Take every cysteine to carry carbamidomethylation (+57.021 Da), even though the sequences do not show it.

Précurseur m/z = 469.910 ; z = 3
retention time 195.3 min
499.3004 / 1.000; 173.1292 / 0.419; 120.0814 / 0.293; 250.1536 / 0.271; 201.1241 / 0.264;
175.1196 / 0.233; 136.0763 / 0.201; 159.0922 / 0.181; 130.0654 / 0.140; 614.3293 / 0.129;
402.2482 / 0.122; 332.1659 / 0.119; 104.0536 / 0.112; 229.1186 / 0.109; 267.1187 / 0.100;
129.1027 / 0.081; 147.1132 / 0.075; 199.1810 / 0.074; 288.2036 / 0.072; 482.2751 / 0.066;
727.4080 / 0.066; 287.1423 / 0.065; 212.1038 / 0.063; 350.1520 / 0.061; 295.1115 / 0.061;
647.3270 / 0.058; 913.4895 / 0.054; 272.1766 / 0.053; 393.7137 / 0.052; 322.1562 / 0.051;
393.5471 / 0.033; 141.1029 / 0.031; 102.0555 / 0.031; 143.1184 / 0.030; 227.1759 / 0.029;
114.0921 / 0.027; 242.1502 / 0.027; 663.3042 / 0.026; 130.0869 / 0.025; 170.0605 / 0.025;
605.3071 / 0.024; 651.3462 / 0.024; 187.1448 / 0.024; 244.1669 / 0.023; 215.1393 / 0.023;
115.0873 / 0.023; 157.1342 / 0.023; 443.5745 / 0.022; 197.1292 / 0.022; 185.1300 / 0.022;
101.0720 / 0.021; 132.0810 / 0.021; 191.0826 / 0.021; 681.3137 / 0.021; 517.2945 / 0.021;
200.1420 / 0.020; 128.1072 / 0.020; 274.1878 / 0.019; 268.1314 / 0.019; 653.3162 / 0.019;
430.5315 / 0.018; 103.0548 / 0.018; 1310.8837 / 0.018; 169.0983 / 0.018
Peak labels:
175.1196 y1
288.2036 y2
402.2482 y3
499.3004 y4
250.1536 y4++
614.3293 y5
727.4080 y6
913.4895 y7
201.1241 b2
332.1659 b3
681.3137 b5
482.2751 y4-NH3
663.3042 b5-H2O
173.1292 a2
653.3162 a5
212.1038 int. PN
229.1186 int. LD
267.1187 int. MY-CO
295.1115 int. MY
322.1562 int. YW-CO
350.1520 int. YW
104.0536 M immonium
136.0763 Y immonium
159.0922 W immonium
Shortlist:
* SLMYWLDPNLR, probability 99%
Modifications: none; Formula: C65H98N16O17S; Monoisotopic mass: 1406.7017 Da; Explained intensity: 70%; Bond coverage: 9 of 10; Organism: Homo sapiens; Order not shown by the fragments: S1-L2

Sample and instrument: Sample: Homo sapiens. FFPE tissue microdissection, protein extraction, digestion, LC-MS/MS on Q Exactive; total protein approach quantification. Experimental condition: material: colorectal tissue, microdissected cells (FFPE); clinical group: cancer. Digestion of the proteins employed trypsin. Ion dissociation was performed by HCD.